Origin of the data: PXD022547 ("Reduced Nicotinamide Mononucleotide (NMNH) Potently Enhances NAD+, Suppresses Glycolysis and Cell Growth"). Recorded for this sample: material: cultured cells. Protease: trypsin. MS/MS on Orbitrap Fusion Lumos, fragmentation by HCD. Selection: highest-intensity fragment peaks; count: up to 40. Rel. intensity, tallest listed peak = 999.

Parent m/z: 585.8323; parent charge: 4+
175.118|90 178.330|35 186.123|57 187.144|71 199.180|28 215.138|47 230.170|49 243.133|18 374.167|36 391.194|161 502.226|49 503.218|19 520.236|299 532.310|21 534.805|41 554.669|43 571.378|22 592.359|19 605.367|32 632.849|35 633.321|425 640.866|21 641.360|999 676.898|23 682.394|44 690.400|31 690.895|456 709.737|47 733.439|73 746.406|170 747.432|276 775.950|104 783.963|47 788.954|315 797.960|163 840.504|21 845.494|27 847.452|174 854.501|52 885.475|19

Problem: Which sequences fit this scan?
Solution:
#1 NVK(tmt)GPVREGDVLTLLESER [confident, 99%]

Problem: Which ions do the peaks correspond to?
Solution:
175.12 y(1)
186.12 a(2)
187.14 int. LT-CO
215.14 int. LT
230.17 tag ion
243.13 int. LE
374.17 y(3)-NH3
391.19 y(3)
502.23 y(4)-H2O
520.24 y(4)
532.31 b(13)+++
571.38 b(3)
632.85 b(10)-NH3++
633.32 y(5)
641.36 b(10)++
690.90 b(11)++
709.74 y(17)+++
746.41 y(6)
747.43 b(12)++
788.95 b(13)-H2O++
797.96 b(13)++
845.49 b(14)-H2O++
847.45 y(7)
854.50 b(14)++
885.48 y(16)++